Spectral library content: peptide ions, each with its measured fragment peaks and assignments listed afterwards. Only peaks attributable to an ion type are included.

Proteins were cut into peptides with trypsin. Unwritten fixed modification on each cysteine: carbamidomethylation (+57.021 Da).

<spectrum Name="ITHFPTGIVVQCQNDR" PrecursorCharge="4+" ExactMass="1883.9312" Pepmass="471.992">
<Mz>120.083 158.099 175.123 239.114 257.140 285.138 334.184 352.194 386.176 387.160 404.191 499.265 501.247 515.218 532.251 692.282 754.370 803.299 867.441 966.549</Mz>
<rel_int>39 23 100 23 27 34 30 99 30 34 51 51 26 42 49 46 46 24 28 23</rel_int>
<ion>"F immonium" "y1-NH3+" "y1+" "int(TH)" "int(HF-CO)" "int(HF)" "b3-H2O+" "b3+" "y3-H2O+" "y3-NH3+" "y3+" "b4+" "y8-NH3++" "y4-NH3+" "y4+" "y5+" "b7+" "y6-NH3+" "b8+" "b9+"</ion>
</spectrum>
Confidence in the match: secure